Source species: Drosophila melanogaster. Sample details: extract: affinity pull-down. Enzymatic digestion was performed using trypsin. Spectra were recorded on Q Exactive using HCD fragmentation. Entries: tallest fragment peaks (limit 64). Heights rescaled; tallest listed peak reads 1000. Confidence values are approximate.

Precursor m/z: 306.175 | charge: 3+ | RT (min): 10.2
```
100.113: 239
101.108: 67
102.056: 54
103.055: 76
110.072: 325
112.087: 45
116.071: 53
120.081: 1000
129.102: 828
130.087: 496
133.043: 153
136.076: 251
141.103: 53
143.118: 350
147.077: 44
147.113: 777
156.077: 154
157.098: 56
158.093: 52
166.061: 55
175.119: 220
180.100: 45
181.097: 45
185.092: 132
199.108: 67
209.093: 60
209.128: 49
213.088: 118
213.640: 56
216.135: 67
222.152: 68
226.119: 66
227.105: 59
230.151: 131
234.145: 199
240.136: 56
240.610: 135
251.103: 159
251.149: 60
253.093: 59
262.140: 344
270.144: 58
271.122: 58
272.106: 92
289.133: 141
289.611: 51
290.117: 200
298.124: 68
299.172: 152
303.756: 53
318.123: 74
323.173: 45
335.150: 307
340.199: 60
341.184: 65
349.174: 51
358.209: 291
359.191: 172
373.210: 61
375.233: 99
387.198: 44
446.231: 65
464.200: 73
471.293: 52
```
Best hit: no reliable match